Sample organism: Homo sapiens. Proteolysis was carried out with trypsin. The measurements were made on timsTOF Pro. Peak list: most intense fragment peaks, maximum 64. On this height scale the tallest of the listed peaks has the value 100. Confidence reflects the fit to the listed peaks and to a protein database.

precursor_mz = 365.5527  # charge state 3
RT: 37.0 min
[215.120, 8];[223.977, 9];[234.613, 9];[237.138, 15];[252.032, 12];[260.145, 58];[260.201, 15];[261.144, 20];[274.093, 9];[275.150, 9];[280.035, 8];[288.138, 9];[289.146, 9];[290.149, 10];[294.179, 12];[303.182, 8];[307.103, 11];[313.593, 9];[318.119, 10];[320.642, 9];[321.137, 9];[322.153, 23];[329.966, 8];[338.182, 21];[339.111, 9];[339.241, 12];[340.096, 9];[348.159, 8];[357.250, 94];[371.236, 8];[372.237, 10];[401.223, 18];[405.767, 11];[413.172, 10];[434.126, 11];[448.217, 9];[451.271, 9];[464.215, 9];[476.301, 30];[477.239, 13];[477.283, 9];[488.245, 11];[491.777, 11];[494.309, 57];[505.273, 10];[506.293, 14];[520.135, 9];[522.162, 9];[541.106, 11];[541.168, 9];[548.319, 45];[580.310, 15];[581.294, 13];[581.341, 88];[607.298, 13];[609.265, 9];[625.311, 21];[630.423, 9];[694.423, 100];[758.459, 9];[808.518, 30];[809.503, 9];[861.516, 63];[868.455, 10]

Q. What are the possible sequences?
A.
#1 IC(pam)ILSHPIK (confidence 0.99)

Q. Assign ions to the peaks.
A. a2 260.145; y2 260.201; b2 288.138; internal SHP 322.153; internal LSH 338.182; y3-H2O 339.241; y3 357.250; b3 401.223; y4-H2O 476.301; y4-NH3 477.283; y4 494.309; y5 581.341; y6 694.423

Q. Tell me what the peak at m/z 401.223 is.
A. The signal at m/z 401.223 is annotated b3: the first 3 residues (ICI), charge 1+.

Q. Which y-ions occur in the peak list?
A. y2, y3, y4, y5 and y6.